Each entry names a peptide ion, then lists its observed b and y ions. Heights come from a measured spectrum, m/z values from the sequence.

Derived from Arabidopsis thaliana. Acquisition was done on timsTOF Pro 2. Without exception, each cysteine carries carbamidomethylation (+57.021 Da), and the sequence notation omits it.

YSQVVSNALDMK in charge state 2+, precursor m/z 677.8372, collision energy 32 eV
278.153   21 y2
379.161   49 b3
393.180   34 y3
478.230   16 b4
577.298   29 b5
577.301   19 y5
664.330   28 b6
691.344   29 y6
778.373   100 b7
778.376   61 y7
849.410   39 b8
877.445   39 y8
976.513   19 y9
1077.521   19 b10
1104.572   21 y10
1191.604   22 y11

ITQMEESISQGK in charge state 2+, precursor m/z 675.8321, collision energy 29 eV
343.198   63 b3
419.225   58 y4
603.281   50 b5
619.341   50 y6
732.323   30 b6
748.384   35 y7
877.426   100 y8
1008.467   60 y9
1019.471   40 b9
1136.525   31 y10
1237.573   22 y11

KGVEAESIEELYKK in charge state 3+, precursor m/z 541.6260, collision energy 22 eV
680.398   68 y5
701.346   48 b7
747.888   100 y13²⁺
809.440   77 y6
814.430   98 b8
943.473   68 b9
1009.556   8 y8

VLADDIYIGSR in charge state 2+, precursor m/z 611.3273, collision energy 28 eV
319.172   100 y3
399.224   51 b4
432.257   93 y4
595.320   38 y5
627.335   85 b6
708.404   87 y6
823.431   30 y7
938.458   36 y8
1009.495   74 y9
1122.579   60 y10

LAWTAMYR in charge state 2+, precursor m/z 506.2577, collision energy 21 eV
371.208   23 b3
469.223   46 y3
540.260   100 y4
641.308   43 y5
827.387   96 y6
898.424   6 y7

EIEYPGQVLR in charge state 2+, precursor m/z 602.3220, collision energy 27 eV
288.203   19 y2
372.177   37 b3
535.240   27 b4
572.352   17 y5
669.404   100 y6
832.468   30 y7
916.441   41 b8
961.510   33 y8
1029.525   25 b9

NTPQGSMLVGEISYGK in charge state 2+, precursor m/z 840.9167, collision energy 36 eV
313.151   63 b3
367.198   100 y3
441.209   32 b4
454.230   47 y4
498.231   49 b5
567.314   53 y5
696.356   63 y6
716.303   39 b7
753.378   40 y7
829.387   63 b8
852.446   53 y8
965.530   56 y9
1096.571   19 y10
1240.624   33 y12
1465.736   36 y14
1477.699   26 b14

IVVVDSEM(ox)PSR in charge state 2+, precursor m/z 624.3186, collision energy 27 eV
312.228   41 b3
359.204   100 y3
506.239   52 y4
635.282   20 y5
722.314   16 y6
837.341   33 y7
936.409   62 y8
1035.478   29 y9

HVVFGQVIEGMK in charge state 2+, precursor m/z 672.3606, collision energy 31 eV
336.203   100 b3
464.217   96 y4
483.271   54 b4
540.293   60 b5
861.450   55 y8
880.504   64 b8
1008.518   71 y9
1009.547   30 b9
1107.587   62 y10
1206.655   15 y11

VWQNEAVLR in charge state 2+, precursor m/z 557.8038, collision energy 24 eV
286.155   56 b2
288.203   87 y2
387.271   81 y3
458.309   70 y4
528.257   69 b4
587.351   61 y5
657.299   75 b5
701.394   66 y6
829.453   100 y7
1015.532   59 y8

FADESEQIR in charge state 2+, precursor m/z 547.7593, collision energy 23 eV
288.203   53 y2
334.140   100 b3
416.262   13 y3
545.304   88 y4
632.336   62 y5
679.257   79 b6
761.379   48 y6
876.406   50 y7
947.443   93 y8